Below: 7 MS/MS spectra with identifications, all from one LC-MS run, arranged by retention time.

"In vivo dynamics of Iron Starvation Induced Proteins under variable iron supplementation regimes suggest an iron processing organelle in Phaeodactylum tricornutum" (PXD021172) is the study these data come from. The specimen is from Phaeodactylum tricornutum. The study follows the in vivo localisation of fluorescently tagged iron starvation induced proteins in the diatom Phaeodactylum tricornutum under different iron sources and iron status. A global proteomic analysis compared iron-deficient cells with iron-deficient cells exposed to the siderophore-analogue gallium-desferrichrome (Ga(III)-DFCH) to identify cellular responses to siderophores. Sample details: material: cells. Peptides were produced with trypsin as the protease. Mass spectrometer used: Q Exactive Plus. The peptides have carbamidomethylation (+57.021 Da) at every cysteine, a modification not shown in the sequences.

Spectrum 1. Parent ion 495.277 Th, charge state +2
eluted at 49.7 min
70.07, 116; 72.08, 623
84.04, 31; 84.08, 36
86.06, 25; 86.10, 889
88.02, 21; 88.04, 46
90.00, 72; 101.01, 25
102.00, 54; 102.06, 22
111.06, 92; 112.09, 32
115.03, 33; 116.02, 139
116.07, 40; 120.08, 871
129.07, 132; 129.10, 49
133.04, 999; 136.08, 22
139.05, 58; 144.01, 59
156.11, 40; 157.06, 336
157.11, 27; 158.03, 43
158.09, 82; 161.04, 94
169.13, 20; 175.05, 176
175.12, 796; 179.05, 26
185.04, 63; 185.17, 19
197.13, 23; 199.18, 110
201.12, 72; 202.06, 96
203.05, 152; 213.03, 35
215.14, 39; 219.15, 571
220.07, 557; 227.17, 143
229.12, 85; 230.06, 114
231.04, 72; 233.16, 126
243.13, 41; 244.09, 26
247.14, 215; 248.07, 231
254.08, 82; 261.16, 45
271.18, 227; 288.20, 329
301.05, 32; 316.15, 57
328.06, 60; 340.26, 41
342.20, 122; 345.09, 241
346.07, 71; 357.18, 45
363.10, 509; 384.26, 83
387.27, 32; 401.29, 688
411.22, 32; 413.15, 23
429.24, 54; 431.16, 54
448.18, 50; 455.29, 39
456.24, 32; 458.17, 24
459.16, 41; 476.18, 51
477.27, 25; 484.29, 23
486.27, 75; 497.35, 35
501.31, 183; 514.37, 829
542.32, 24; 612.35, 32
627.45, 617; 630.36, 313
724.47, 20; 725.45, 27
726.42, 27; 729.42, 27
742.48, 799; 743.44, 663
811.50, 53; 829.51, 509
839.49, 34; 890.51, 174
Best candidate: CSDLLLLR, very strong
PTMs: only the fixed ones; Chemical formula: C42H76N12O13S
Explained peaks:
86.10  immonium L/I
88.04  immonium D
112.09  immonium R-NH3
133.04  a1
157.11  y1-H2O
158.09  y1-NH3
175.12  y1
199.18  internal-LL-CO
201.12  internal-DL-CO
220.07  a2
227.17  internal-LL
229.12  internal-DL
230.06  b2-H2O
248.07  b2
271.18  y2-NH3
288.20  y2
316.15  internal-SDL
340.26  internal-LLL
342.20  internal-DLL
345.09  b3-H2O
363.10  b3
384.26  y3-NH3
401.29  y3
429.24  internal-SDLL
448.18  a4
455.29  internal-DLLL
458.17  b4-H2O
476.18  b4
486.27  parent-H2O++
497.35  y4-NH3
514.37  y4
627.45  y5
724.47  y6-H2O
725.45  y6-NH3
742.48  y6
811.50  y7-H2O
829.51  y7
Likely interfering peptide: VFLENVIR, charge 2, m/z 495.29; its peaks: b2 247.14, y3 387.27, y4 501.31, y5 630.36, y6 743.44, y7 890.51

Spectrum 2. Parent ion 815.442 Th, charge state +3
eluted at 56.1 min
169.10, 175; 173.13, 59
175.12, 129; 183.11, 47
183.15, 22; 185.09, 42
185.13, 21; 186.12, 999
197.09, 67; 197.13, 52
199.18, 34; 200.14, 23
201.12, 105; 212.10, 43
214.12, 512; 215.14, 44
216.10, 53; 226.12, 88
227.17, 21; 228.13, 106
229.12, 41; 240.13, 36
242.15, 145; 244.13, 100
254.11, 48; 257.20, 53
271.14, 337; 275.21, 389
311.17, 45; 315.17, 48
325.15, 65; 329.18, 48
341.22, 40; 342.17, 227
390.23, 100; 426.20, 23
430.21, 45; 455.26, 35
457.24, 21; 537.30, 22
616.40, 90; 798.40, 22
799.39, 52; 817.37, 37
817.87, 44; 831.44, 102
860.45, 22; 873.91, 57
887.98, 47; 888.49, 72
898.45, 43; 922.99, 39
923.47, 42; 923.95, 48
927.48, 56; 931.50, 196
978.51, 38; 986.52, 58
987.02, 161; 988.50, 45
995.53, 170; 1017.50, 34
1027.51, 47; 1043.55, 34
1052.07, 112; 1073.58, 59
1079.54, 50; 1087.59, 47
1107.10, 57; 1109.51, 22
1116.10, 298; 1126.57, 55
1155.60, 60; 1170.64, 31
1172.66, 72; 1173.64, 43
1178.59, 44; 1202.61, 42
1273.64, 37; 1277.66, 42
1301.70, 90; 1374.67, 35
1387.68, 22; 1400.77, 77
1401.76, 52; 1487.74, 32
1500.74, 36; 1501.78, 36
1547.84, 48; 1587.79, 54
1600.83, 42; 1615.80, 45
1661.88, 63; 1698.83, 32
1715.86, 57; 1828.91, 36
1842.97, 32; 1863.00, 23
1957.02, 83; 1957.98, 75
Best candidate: NVGAIQSLNFVEVGREDLIDKK, very strong
PTMs: none; Chemical formula: C107H178N30O35
Explained peaks:
173.13  internal-SL-CO
183.11  internal-SL-H2O
185.13  internal-AI
186.12  a2
197.09  b2-NH3
199.18  internal-LI-CO
200.14  internal-LN-CO
201.12  internal-SL
214.12  b2
216.10  internal-QS
227.17  internal-LI
228.13  internal-LN
229.12  internal-VE
242.15  internal-IQ
244.13  internal-DK
254.11  b3-NH3
257.20  y2-H2O
271.14  b3
275.21  y2
311.17  internal-IQS-H2O
315.17  internal-SLN
325.15  b4-NH3
329.18  internal-IQS
341.22  internal-VGAI
342.17  b4
390.23  y3
455.26  b5
537.30  y9++
616.40  y5
831.44  y14++
887.98  y15++
922.99  y16-NH3++
931.50  y16++
986.52  y17-H2O++
987.02  y17-NH3++
995.53  y17++
1027.51  b10-NH3
1043.55  y18-NH3++
1052.07  y18++
1073.58  y9
1087.59  y19++
1107.10  y20-H2O++
1116.10  y20++
1126.57  b11-NH3
1172.66  y10
1301.70  y11
1400.77  y12
1547.84  y13
1661.88  y14
1828.91  b17

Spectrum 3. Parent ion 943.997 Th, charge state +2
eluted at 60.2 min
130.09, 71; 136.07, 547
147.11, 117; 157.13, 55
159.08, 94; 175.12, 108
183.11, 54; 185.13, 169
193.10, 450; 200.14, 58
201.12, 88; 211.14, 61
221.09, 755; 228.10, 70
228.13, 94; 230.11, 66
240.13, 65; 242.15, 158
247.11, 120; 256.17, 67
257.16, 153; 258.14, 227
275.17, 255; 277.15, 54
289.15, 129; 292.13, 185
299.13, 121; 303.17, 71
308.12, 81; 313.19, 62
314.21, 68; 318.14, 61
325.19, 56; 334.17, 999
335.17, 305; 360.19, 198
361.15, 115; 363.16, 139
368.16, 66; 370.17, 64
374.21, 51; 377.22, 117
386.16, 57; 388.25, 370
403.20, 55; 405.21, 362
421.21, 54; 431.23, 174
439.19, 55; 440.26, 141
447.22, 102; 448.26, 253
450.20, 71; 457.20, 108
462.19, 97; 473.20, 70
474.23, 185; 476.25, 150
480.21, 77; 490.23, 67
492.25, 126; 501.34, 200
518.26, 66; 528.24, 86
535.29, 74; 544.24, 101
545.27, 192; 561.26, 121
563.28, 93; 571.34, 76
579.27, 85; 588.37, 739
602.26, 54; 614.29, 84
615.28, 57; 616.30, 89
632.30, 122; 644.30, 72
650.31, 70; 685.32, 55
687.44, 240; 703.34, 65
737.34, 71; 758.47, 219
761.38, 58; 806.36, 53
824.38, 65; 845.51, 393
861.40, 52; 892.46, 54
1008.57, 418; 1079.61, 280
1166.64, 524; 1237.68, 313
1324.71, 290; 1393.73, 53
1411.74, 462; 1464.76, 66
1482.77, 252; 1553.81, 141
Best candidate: GYLAASSASAYSAVSLLQK, very strong
PTMs: none; Chemical formula: C84H135N21O28
Explained peaks:
130.09  y1-NH3
136.07  immonium Y
147.11  y1
157.13  internal-LA-CO
159.08  internal-AS
183.11  internal-SL-H2O
185.13  internal-LA
193.10  a2
201.12  internal-SL
221.09  b2
230.11  internal-AAS
242.15  internal-LQ
256.17  internal-LAA
257.16  y2-H2O
258.14  y2-NH3
275.17  y2
277.15  internal-YL
314.21  internal-SLL
334.17  b3
377.22  a4
388.25  y3
405.21  b4
421.21  internal-YSAV
448.26  a5
476.25  b5
501.34  y4
535.29  a6
545.27  b6-H2O
563.28  b6
571.34  y5-NH3
588.37  y5
632.30  b7-H2O
650.31  b7
687.44  y6
703.34  b8-H2O
758.47  y7
845.51  y8
861.40  b10-H2O
1008.57  y9
1079.61  y10
1166.64  y11
1237.68  y12
1324.71  y13
1393.73  y14-H2O
1411.74  y14
1464.76  y15-H2O
1482.77  y15
1553.81  y16

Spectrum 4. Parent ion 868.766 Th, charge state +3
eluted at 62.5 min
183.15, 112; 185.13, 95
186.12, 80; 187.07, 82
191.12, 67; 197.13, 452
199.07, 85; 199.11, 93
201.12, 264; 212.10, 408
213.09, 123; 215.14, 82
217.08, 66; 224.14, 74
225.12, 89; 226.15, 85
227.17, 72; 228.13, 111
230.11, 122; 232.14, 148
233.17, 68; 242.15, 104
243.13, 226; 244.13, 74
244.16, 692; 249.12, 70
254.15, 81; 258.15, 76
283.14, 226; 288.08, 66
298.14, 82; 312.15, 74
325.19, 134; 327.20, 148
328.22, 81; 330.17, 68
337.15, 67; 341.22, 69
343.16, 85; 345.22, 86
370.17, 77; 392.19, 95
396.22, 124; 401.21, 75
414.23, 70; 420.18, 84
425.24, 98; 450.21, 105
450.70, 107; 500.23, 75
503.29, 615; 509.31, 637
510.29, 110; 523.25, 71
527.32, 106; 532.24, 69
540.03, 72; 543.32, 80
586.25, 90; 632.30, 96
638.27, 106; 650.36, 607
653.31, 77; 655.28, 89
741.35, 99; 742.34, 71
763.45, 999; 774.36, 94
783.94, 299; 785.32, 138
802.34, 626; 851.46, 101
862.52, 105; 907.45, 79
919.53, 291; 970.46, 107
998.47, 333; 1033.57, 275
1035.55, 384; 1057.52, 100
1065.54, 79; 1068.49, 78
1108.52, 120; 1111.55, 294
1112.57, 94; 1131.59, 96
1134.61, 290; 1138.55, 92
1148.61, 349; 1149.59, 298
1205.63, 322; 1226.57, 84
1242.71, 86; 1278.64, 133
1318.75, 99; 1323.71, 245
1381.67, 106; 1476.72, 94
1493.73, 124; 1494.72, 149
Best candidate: SSQHTNFPVIDTEDNGVLFGTIGR, very strong
PTMs: none; Chemical formula: C113H174N32O39
Explained peaks:
232.14  y2
345.22  y3
425.24  internal-PVID
450.21  b8++
450.70  b8++ M+1
503.29  y5
650.36  y6
655.28  b6
763.45  y7
774.36  a7
785.32  b7-NH3
802.34  b7
862.52  y8
919.53  y9
998.47  b9
1033.57  y10
1111.55  b10
1131.59  y11-NH3
1148.61  y11
1226.57  b11
1476.72  y14-NH3
1493.73  y14
1494.72  y14 M+1

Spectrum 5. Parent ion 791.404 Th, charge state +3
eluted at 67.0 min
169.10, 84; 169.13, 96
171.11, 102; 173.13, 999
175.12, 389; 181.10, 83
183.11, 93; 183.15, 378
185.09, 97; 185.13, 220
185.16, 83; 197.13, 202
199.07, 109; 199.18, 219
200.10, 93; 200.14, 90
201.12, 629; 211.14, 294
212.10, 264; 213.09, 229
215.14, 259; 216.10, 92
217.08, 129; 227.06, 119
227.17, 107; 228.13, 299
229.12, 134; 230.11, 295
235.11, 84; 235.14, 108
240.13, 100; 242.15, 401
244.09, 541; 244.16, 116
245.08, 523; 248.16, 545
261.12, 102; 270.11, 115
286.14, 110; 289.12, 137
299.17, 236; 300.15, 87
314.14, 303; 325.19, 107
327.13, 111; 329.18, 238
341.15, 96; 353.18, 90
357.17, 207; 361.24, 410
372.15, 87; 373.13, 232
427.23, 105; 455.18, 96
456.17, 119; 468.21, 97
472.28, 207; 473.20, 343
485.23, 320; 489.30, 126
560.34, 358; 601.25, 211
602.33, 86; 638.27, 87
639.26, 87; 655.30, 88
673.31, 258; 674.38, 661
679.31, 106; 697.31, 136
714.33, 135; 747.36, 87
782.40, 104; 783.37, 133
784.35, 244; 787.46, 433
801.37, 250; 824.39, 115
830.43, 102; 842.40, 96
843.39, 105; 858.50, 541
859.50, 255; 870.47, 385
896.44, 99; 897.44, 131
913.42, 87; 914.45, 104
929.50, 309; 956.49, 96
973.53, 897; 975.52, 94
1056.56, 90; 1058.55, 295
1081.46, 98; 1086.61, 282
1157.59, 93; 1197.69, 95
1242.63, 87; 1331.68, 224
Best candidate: TVQTNEQLQDELDALNAQITK, very strong
PTMs: none; Chemical formula: C99H166N28O39
Explained peaks:
173.13  a2
183.11  b2-H2O
201.12  b2
248.16  y2
299.17  internal-ALN
300.15  internal-LDA
314.14  internal-NAQ
329.18  b3
357.17  internal-LQD
361.24  y3
372.15  internal-NEQ
373.13  internal-QDE
427.23  internal-LNAQ
472.28  y4-NH3
473.20  internal-QTNE
485.23  internal-NEQL
489.30  y4
560.34  y5
655.30  b6-H2O
673.31  b6
674.38  y6
784.35  b7-NH3
787.46  y7
801.37  b7
858.50  y8
896.44  b8-H2O
897.44  b8-NH3
914.45  b8
973.53  y9
1086.61  y10

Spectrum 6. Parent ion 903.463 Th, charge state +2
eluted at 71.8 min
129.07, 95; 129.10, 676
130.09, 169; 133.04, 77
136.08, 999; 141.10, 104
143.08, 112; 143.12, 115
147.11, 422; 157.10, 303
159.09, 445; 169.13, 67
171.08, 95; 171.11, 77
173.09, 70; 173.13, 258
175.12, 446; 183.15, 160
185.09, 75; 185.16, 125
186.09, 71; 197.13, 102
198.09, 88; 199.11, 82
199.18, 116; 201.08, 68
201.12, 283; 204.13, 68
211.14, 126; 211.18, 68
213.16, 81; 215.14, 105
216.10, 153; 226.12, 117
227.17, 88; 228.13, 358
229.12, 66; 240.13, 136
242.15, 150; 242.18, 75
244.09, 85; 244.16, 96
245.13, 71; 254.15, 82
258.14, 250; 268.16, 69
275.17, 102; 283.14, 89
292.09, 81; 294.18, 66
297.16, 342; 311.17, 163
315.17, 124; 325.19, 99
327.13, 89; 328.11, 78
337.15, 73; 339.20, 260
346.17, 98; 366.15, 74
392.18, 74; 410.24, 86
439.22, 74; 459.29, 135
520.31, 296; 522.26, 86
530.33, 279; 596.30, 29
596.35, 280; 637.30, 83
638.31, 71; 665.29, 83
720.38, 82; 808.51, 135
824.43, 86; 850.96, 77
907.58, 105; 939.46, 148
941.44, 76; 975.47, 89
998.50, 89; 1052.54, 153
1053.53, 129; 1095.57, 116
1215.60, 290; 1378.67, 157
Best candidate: VGASLYYLDYMAALQK, very strong
PTMs: none; Chemical formula: C84H128N18O24S
Explained peaks:
129.10  a2
130.09  y1-NH3
136.08  immonium Y
147.11  y1
157.10  b2
198.09  internal-GAS-H2O
216.10  internal-GAS
228.13  b3
258.14  y2-NH3
275.17  y2
297.16  b4-H2O
315.17  b4
366.15  internal-YMA
392.18  internal-YLD
410.24  b5-H2O
459.29  y4
530.33  y5
824.43  y7
939.46  y8
1052.54  y9
1215.60  y10
1378.67  y11

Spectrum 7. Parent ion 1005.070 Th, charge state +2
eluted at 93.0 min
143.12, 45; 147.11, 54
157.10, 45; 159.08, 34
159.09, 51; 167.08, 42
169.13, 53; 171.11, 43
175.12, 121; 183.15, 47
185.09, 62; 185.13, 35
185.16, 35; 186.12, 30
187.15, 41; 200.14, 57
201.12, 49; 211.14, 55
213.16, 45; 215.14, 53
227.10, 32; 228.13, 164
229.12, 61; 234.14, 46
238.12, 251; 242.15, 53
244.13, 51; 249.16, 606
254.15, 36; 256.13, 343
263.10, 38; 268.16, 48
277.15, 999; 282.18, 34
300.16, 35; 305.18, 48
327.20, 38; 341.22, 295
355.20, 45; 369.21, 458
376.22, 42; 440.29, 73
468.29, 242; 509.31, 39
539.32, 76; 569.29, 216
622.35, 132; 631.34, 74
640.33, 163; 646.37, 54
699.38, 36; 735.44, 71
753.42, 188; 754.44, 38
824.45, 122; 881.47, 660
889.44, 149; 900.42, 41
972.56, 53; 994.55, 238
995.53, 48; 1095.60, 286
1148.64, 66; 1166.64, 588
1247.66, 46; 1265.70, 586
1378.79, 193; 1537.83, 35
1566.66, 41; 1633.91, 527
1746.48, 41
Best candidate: IYVPSAIVATLGALATYGTK, very strong
PTMs: none; Chemical formula: C94H153N21O27
Explained peaks:
143.12  internal-VA-CO
147.11  y1
157.10  internal-PS-CO
159.08  internal-SA
167.08  internal-PS-H2O
171.11  internal-VA
185.09  internal-PS
185.13  internal-AI
185.16  internal-IV-CO
187.15  internal-TL-CO
213.16  internal-IV
215.14  internal-TL
238.12  internal-PSA-H2O
242.15  internal-LGA
249.16  a2
256.13  internal-PSA
277.15  b2
305.18  y3
355.20  internal-VPSA
369.21  internal-PSAI
376.22  b3
539.32  internal-PSAIVA
569.29  y5
631.34  b6
640.33  y6
753.42  y7
824.45  y8
881.47  y9
994.55  y10
1095.60  y11
1166.64  y12
1265.70  y13
1378.79  y14
1633.91  y17